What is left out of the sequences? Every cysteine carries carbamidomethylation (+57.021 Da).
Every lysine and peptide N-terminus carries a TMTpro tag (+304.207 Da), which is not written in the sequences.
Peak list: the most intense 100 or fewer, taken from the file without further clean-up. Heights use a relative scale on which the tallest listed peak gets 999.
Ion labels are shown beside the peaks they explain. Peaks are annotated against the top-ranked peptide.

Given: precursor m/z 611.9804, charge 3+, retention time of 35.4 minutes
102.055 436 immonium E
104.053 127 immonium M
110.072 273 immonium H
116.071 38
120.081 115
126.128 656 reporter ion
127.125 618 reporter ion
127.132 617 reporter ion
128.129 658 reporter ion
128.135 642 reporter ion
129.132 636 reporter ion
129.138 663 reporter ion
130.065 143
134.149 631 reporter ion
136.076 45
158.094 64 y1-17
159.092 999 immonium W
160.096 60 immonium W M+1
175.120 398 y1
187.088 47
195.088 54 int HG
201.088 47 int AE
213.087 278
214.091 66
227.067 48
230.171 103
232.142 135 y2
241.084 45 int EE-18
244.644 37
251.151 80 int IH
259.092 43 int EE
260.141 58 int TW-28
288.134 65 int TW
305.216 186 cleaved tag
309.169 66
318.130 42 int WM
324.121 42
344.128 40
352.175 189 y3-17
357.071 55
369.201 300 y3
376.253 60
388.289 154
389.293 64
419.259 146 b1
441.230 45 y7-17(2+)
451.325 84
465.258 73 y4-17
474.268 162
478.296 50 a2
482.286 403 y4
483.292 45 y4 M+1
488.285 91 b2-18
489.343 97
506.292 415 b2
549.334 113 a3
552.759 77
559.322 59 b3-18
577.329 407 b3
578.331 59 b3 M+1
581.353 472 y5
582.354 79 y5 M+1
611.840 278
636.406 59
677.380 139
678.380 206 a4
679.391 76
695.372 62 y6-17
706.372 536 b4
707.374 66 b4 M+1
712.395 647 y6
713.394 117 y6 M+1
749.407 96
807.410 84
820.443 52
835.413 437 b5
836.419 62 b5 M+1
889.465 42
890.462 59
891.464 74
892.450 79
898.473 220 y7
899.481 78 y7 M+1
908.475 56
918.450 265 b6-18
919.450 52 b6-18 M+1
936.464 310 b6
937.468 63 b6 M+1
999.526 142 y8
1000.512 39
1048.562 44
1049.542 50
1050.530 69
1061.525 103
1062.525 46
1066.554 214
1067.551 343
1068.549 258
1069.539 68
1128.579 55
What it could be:
- NSAEETWMVIHGR - 99%
Mods: only the fixed ones; Explained intensity: 77%; Cleavages seen: 12 of 12; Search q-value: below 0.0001

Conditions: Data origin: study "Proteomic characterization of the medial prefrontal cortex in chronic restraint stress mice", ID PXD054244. Sampled organism(s): Mus musculus. Chronic restraint stress was used to model depression in mice, and proteins of the medial prefrontal cortex were compared between stressed and control mice by TMT-labelled quantitative proteomics. Differential proteins were analysed for functional enrichment, pointing to synaptic function, autophagy and Wnt2b/beta-catenin signalling. Sample details: material: medial prefrontal cortex. Digestion protease: trypsin. Instrument: Orbitrap Fusion Lumos.